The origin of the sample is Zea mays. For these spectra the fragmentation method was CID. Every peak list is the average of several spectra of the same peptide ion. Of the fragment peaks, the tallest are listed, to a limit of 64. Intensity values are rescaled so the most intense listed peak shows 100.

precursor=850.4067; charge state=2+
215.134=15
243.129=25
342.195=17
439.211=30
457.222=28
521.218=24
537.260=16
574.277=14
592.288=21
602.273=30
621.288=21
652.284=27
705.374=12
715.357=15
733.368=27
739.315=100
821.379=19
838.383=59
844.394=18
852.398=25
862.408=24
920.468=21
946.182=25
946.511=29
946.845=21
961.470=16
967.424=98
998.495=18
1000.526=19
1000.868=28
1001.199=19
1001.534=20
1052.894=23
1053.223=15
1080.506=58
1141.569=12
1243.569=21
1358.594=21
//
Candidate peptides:
- ELVDYLEVSDQDFK (confidence 99%)
Modifications: none | Order not shown by the fragments: E1-L2, Q11-K14
Ion assignments: 537.260: y4+ | 652.284: y5+ | 739.315: y6+ | 838.383: y7+ | 967.424: y8+ | 1080.506: y9+ | 1243.569: y10+ | 1358.594: y11+ | 243.129: b2+ | 342.195: b3+ | 457.222: b4+ | 733.368: b6+ | 862.408: b7+ | 961.470: b8+ | 439.211: b4-H2O+ | 602.273: b5-H2O+ | 715.357: b6-H2O+ | 844.394: b7-H2O+ | 215.134: a2+ | 705.374: a6+ | 521.218: internal-DYLE